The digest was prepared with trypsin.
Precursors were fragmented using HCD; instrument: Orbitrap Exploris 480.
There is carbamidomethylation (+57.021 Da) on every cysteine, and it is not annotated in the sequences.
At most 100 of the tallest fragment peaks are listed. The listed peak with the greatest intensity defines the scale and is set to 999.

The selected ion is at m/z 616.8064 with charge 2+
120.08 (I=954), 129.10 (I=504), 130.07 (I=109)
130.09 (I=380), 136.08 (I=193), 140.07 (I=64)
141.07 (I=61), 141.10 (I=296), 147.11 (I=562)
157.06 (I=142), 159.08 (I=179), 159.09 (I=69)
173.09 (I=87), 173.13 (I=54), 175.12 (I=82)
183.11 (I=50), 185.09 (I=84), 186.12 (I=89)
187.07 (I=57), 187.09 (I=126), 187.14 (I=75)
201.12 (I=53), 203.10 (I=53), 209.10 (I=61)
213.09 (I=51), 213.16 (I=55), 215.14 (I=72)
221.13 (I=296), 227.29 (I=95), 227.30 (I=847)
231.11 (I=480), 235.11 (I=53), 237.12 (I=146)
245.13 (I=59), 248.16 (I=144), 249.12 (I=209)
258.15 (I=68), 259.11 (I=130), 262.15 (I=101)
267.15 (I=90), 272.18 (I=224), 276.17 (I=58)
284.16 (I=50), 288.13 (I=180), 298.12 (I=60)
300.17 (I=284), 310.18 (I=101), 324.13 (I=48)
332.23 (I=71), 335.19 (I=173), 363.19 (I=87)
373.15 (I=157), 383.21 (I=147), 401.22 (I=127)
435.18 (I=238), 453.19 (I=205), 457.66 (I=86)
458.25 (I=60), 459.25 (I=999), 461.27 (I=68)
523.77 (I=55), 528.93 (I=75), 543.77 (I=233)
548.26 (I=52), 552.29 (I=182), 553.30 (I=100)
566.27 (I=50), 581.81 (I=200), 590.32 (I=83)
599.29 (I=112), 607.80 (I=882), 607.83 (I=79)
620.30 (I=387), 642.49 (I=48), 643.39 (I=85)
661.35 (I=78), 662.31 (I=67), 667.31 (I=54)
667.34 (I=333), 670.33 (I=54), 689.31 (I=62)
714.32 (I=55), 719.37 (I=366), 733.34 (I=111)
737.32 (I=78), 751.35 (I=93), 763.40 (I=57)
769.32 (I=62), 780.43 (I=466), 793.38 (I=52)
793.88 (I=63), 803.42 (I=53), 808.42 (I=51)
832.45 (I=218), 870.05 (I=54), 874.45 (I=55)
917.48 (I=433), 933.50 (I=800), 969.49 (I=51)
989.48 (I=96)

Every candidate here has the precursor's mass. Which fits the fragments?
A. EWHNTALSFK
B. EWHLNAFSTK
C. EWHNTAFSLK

Result: B, EWHLNAFSTK. Count the b and y ions that match: 6 for A, 12 for B and 6 for C.

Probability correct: 0.99
Fragment assignments: 147.11 = y1, 248.16 = y2, 335.19 = y3, 553.30 = y5, 667.34 = y6, 780.43 = y7, 917.48 = y8, 459.25 = y8^2+, 552.29 = y9^2+, 453.19 = b3, 566.27 = b4, 751.35 = b6, 129.10 = y1-H2O, 130.09 = y1-NH3, 763.40 = y7-NH3, 543.77 = y9-NH3^2+, 298.12 = b2-H2O, 435.18 = b3-H2O, 548.26 = b4-H2O, 662.31 = b5-H2O, 733.34 = b6-H2O, 288.13 = a2, 607.80 = prec-H2O^2+, 235.11 = internal FS, 120.08 = Imm-F, 159.09 = Imm-W